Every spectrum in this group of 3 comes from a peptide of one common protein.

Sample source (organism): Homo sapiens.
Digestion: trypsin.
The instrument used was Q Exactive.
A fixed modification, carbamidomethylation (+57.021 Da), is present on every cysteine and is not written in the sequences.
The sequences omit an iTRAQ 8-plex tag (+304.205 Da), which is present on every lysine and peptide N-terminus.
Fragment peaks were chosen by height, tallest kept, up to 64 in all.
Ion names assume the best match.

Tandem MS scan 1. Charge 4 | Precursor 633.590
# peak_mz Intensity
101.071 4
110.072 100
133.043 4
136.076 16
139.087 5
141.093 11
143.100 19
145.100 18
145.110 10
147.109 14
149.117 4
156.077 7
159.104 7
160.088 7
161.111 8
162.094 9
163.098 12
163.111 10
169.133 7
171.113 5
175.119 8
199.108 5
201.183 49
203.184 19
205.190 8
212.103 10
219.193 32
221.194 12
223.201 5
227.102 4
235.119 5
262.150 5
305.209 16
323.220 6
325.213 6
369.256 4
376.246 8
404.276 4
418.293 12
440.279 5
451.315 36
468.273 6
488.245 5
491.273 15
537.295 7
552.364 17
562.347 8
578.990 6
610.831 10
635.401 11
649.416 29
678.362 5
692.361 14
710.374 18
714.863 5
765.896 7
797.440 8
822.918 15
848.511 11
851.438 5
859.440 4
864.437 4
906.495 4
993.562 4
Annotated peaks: y1 451.315 | y2 552.364 | y3 649.416 | y3++ 325.213 | b1 376.246 | b2 491.273 | b7++ 537.295 | b8++ 610.831 | b9++ 692.361 | b10++ 765.896 | b11++ 822.918 | b12-H2O++ 864.437 | imm. H 110.072 | imm. Y 136.076 | whole tag 305.209
Potential peptides:
1. ADTVRPEFYFNTHPTK [very strong]

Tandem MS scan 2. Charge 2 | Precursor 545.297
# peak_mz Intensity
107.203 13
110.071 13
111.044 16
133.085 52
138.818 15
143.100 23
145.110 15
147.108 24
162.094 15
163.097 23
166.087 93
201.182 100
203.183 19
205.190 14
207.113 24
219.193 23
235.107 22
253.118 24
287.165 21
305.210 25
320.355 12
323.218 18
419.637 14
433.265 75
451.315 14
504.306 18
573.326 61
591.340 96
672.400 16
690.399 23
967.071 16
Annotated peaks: y1 166.087 | y2 253.118 | b1 433.265 | b2 504.306 | b3 591.340 | b4 690.399 | y2-H2O 235.107 | b3-H2O 573.326 | b4-H2O 672.400 | whole tag 305.210
Potential peptides:
1. QASVFSF [very strong]

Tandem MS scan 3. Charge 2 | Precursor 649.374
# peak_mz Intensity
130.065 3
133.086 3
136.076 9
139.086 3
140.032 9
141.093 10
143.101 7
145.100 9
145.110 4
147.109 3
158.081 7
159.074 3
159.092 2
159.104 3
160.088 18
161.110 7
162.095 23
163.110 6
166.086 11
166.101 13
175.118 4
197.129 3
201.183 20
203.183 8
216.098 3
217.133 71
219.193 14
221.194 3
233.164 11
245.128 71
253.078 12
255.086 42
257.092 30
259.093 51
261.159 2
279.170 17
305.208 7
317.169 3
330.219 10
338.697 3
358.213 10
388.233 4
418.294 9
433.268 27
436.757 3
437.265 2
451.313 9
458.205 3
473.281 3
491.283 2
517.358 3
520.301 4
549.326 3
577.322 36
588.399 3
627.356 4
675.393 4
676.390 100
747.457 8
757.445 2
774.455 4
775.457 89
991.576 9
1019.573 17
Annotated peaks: y1 166.086 | y2 279.170 | b1 433.268 | b2 520.301 | b3 577.322 | b4 676.390 | b5 775.457 | b7 1019.573 | y2-H2O 261.159 | b5-H2O 757.445 | a3 549.326 | int PFI 358.213 | whole tag 305.208
Potential peptides:
1. QSGVVPFIF [very strong]

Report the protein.
Collagen alpha-3(VI) chain (COL6A3, P12111).